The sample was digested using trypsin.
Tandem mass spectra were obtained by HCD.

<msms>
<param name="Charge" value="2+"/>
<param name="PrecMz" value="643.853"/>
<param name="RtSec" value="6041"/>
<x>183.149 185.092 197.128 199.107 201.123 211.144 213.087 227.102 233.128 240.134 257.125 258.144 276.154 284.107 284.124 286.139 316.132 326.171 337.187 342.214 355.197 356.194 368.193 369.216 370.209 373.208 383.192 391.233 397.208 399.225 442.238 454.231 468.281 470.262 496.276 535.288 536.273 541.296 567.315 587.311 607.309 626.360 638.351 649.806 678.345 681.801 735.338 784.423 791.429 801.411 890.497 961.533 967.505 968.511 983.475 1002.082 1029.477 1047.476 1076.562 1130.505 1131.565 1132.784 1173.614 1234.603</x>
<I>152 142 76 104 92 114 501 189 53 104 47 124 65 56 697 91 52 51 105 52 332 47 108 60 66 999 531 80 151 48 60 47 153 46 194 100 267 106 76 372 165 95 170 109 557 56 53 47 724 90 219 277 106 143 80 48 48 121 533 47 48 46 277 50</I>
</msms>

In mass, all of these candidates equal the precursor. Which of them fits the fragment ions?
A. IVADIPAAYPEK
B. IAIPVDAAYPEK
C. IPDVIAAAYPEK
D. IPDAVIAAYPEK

(D)

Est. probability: 0.99
Ion assignments: 183.149 a2 | 185.092 int PD-CO | 199.107 int PE-CO | 211.144 b2 | 213.087 int PD | 227.102 int PE | 258.144 y2-H2O | 276.154 y2 | 284.124 int PDA | 286.139 int DAV | 326.171 b3 | 355.197 y3-H2O | 369.216 a4 | 373.208 y3 | 383.192 int PDAV | 397.208 b4 | 399.225 int DAVI | 468.281 a5 | 496.276 b5 | 536.273 y4 | 567.315 int PDAVIA | 587.311 y11(2+) | 607.309 y5 | 678.345 y6 | 791.429 y7 | 890.497 y8 | 961.533 y9 | 1076.562 y10 | 1173.614 y11